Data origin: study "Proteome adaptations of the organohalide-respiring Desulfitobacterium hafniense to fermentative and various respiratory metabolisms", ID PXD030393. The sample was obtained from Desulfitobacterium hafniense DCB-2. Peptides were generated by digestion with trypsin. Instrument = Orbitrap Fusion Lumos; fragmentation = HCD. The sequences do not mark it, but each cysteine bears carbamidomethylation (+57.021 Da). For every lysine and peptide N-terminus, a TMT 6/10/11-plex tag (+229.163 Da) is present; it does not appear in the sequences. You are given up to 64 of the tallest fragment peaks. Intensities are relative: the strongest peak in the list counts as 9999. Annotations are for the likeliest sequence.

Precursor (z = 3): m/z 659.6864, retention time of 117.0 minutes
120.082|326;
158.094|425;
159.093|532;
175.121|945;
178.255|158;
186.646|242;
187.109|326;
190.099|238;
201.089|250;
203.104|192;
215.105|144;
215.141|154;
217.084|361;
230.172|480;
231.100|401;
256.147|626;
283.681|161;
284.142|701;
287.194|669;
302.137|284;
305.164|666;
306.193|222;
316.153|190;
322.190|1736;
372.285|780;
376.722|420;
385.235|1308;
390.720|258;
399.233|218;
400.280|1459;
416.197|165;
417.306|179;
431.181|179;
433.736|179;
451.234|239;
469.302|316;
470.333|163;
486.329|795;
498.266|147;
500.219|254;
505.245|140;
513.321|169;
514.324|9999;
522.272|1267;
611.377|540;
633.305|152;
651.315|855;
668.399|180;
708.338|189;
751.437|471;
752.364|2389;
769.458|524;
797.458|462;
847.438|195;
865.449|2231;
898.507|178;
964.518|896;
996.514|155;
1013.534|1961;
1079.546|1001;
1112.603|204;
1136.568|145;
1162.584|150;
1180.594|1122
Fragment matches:
* 120.082 = immonium F
* 158.094 = y1-NH3
* 159.093 = immonium W
* 175.121 = y1
* 187.109 = int(DV-CO)
* 201.089 = int(EA)
* 203.104 = int(TE-CO)
* 215.105 = int(DV)
* 215.141 = int(LT)
* 217.084 = int(TD)
* 230.172 = intact tag
* 231.100 = int(TE)
* 256.147 = int(PW-CO)
* 284.142 = int(PW)
* 287.194 = b1
* 302.137 = int(TEA)
* 305.164 = y2-NH3
* 316.153 = int(TDV)
* 322.190 = y2
* 372.285 = a2
* 400.280 = b2
* 431.181 = int(TEAE)
* 451.234 = y3
* 486.329 = a3
* 500.219 = int(PWTD)
* 505.245 = y4-NH3
* 514.324 = b3
* 522.272 = y4
* 611.377 = b4
* 633.305 = y5-H2O
* 651.315 = y5
* 752.364 = y6
* 769.458 = a5
* 797.458 = b5
* 847.438 = y7-H2O
* 865.449 = y7
* 898.507 = b6
* 964.518 = y8
* 996.514 = b7-NH3
* 1013.534 = b7
* 1079.546 = y9
* 1112.603 = b8
* 1162.584 = y10-H2O
* 1180.594 = y10
Putative peptide: GINPWTDVLTEAEFR (99%)
Chemical formula: C87[13C]4H138N21[15N]O27
Calculated monoisotopic mass: 1976.0206 Da
Precursor mass error: +8.5 ppm
Matched intensity: 87%
Bonds covered: 14 of 14
Protein: Coenzyme F420:L-glutamate ligase-like domain-containing protein (Dhaf_4913, B8G0H1)
Protein positions: 132-146
Species: Desulfitobacterium hafniense